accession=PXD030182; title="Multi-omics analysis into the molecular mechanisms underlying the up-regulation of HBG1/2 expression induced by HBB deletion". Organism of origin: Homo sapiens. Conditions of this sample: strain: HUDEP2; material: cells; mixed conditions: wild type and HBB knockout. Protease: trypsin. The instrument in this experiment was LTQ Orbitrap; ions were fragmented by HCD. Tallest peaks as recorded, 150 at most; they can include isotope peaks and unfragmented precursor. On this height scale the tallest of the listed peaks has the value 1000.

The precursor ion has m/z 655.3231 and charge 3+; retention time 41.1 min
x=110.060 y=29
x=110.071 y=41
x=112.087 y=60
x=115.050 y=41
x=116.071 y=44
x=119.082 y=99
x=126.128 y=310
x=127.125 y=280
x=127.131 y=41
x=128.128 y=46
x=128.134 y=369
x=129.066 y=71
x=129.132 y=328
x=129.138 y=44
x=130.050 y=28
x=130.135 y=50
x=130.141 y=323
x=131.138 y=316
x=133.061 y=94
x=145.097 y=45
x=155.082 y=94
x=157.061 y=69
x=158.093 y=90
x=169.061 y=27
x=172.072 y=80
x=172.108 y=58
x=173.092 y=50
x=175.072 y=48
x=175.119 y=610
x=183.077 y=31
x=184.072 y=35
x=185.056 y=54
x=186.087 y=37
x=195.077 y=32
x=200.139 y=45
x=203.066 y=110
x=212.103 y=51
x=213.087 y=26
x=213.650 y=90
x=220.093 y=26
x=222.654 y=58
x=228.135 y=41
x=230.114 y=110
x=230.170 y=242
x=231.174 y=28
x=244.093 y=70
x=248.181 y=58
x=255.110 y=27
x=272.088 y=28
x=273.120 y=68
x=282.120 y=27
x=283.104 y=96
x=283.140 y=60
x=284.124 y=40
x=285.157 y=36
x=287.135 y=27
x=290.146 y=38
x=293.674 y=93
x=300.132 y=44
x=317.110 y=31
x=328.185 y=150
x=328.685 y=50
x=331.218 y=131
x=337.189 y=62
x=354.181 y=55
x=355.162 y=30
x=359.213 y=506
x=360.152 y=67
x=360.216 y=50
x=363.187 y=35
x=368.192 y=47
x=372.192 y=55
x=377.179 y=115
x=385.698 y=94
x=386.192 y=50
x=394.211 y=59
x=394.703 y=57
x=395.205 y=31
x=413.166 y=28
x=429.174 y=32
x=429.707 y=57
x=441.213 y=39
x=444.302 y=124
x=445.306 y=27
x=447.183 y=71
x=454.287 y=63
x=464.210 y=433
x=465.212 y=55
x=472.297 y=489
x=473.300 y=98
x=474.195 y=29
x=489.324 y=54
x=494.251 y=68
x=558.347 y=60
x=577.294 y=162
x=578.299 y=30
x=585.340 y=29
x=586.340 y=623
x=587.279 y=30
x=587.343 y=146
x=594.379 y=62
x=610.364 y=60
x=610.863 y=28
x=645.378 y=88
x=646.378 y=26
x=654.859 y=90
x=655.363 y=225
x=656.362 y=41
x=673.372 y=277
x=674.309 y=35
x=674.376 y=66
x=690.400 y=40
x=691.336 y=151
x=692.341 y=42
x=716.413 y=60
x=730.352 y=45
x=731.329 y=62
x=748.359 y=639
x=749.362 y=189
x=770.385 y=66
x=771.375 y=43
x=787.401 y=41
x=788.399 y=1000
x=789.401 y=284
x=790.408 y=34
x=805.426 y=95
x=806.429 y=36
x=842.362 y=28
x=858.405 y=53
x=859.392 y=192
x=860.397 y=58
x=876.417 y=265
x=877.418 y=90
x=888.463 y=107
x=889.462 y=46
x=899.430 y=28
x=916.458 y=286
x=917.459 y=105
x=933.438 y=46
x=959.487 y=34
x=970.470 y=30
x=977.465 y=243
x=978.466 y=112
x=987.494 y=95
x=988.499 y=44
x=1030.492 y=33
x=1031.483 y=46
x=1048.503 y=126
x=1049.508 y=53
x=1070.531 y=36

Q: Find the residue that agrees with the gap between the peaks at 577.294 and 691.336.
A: The residue mass of asparagine (N) is 114.043, which matches the gap of 114.042.

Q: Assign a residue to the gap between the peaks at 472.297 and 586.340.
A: gap=114.043; residue=asparagine (N); residue mass=114.043

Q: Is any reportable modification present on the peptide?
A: Yes, specifically a TMT 6/10/11-plex tag on the N-terminus.

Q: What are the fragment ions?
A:
* 112.087 = immonium R-NH3
* 126.128 = reporter ion
* 127.125 = reporter ion
* 127.131 = reporter ion
* 128.128 = reporter ion
* 128.134 = reporter ion
* 129.132 = reporter ion
* 129.138 = reporter ion
* 130.135 = reporter ion
* 130.141 = reporter ion
* 131.138 = reporter ion
* 145.097 = internal AT-CO
* 155.082 = internal AT-H2O
* 157.061 = internal SS-H2O
* 158.093 = y1-NH3
* 172.072 = internal GN
* 173.092 = internal AT
* 175.072 = internal SS
* 175.119 = y1
* 185.056 = internal SD-H2O
* 186.087 = internal QG
* 200.139 = internal IN-CO
* 203.066 = internal SD
* 212.103 = internal TQ-H2O
* 228.135 = internal IN
* 230.114 = internal TQ
* 230.170 = cleaved tag
* 231.174 = cleaved tag isotope
* 244.093 = internal DQ
* 273.120 = y2-NH3
* 285.157 = internal GNI
* 287.135 = internal TQG
* 290.146 = y2
* 300.132 = internal QGN
* 317.110 = internal NSD
* 331.218 = a1
* 359.213 = b1
* 360.152 = y3-NH3
* 360.216 = b1 isotope
* 377.179 = y3
* 429.707 = y8-H2O²⁺
* 444.302 = a2
* 445.306 = a2 isotope
* 447.183 = y4-NH3
* 454.287 = b2-H2O
* 464.210 = y4
* 465.212 = y4 isotope
* 472.297 = b2
* 473.300 = b2 isotope
* 558.347 = a3
* 577.294 = y5
* 578.299 = y5 isotope
* 586.340 = b3
* 587.343 = b3 isotope
* 645.378 = a4
* 646.378 = a4 isotope
* 673.372 = b4
* 674.309 = y6-NH3
* 674.376 = b4 isotope
* 691.336 = y6
* 692.341 = y6 isotope
* 730.352 = y7-H2O
* 731.329 = y7-NH3
* 748.359 = y7
* 749.362 = y7 isotope
* 770.385 = b5-H2O
* 771.375 = b5-NH3
* 788.399 = b5
* 789.401 = b5 isotope
* 790.408 = b5 2nd isotope
* 858.405 = y8-H2O
* 859.392 = y8-NH3
* 860.397 = y8-NH3 isotope
* 876.417 = y8
* 877.418 = y8 isotope
* 888.463 = a6
* 889.462 = a6 isotope
* 899.430 = b6-NH3
* 916.458 = b6
* 917.459 = b6 isotope
* 970.470 = b7-NH3
* 977.465 = y9
* 978.466 = y9 isotope
* 987.494 = b7
* 988.499 = b7 isotope
* 1030.492 = y10-H2O
* 1031.483 = y10-NH3
* 1048.503 = y10
* 1049.508 = y10 isotope
* 1070.531 = b8-H2O

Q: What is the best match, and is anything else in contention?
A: (tmt)-EINSDQATQGNISSDR
Posterior probability: 0.99

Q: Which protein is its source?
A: Sister chromatid cohesion protein PDS5 homolog A (PDS5A, Q29RF7), residues 1220 to 1235.

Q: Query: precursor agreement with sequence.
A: +1.5 ppm, based on a calculated m/z of 655.3221.

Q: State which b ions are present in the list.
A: b1, b2, b3, b4, b5, b6 and b7.

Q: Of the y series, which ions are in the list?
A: y1, y2, y3, y4, y5, y6, y7, y8, y9 and y10.